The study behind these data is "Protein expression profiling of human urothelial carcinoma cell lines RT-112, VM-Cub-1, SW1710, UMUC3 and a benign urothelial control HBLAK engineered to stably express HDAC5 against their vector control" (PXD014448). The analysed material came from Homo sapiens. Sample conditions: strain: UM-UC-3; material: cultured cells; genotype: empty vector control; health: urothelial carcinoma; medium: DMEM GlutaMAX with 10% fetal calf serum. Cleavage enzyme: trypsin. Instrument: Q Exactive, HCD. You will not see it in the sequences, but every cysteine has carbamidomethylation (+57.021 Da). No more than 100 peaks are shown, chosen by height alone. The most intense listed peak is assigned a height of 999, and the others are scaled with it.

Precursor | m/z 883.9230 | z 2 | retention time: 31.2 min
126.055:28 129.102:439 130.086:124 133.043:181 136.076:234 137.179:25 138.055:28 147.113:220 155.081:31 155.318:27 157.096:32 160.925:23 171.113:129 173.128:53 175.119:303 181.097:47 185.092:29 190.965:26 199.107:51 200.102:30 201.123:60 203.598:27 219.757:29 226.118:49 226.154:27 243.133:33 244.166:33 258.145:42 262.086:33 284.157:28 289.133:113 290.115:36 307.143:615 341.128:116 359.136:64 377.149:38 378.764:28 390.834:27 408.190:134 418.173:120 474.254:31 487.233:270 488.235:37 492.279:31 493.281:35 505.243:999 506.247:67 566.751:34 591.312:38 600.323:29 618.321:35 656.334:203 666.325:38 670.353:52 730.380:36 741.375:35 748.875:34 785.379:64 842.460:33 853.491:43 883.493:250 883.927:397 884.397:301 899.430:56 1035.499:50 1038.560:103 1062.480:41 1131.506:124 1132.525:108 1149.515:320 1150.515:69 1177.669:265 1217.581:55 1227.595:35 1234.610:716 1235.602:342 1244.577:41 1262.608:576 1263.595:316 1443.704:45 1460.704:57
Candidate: GVDRIDENYSLPTCK (prob. 99%)
Modified residues: only the fixed ones; Elemental formula: C74H119N21O27S; Mass error: +0.5 ppm; Bonds covered: 10 of 14; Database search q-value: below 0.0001
Labelled peaks: y4 = 505.243, a11 = 1234.610, y2 = 307.143, b11 = 1262.608, a2 = 129.102, p++ = 883.927, b10 = 1149.515, y4-H2O = 487.233, Y immonium = 136.076, y1 = 147.113, b6 = 656.334, C(cam) immonium = 133.043, y3 = 408.190, internal PT-CO = 171.113, y1-NH3 = 130.086, b10-H2O = 1131.506, internal PTC-H2O = 341.128, y2-H2O = 289.133, b10 isotope = 1150.515, y4 isotope = 506.247, b7 = 785.379, internal PTC = 359.136, internal SL = 201.123, b13 = 1460.704, b8 = 899.430, internal SL-CO = 173.128, internal PT = 199.107, internal PT-H2O = 181.097, b9 = 1062.480, b11-H2O = 1244.577, y4-H2O isotope = 488.235, y2-NH3 = 290.115, y5 = 618.321, b10-NH3++ = 566.751, internal TC = 262.086, b2 = 157.096, y5-H2O = 600.323